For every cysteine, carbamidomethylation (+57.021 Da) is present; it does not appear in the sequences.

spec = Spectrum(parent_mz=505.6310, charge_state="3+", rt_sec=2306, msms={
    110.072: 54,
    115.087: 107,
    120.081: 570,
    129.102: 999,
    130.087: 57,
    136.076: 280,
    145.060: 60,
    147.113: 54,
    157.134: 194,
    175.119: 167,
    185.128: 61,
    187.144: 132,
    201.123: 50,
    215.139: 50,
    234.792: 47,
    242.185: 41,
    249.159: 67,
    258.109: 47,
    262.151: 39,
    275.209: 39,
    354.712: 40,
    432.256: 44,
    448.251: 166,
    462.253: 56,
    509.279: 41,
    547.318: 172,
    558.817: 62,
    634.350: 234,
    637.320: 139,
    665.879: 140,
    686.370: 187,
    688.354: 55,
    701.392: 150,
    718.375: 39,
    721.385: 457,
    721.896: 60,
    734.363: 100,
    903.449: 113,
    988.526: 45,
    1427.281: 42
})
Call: LATLKIENEEVKK
Estimated confidence: 90%
Other contenders: none in contention
Mods: none
Monoisotopic mass: 1513.8716 Da
Matched intensity: 33%
Bond coverage: 6 of 12
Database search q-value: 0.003
Measured neutral mass: 1513.871 Da
Order not shown by the fragments: T3-L4, I6-V11
Ion assignments: {"147.113": "y(1)", "275.209": "y(2)", "988.526": "y(8)", "558.817": "y(9)^2", "665.879": "y(11)^2", "701.392": "y(12)^2", "185.128": "b(2)", "129.102": "y(1)-H2O", "130.087": "y(1)-NH3", "157.134": "a(2)"}

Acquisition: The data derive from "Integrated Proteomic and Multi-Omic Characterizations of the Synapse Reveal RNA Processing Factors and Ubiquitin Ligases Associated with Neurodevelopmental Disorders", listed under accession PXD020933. Organisms in this study: Homo sapiens and Mus musculus. The sample: material: fetal cortex; time: third trimester; extract: postsynaptic density fraction. Digestion of the proteins employed trypsin. Acquired on Q Exactive with HCD.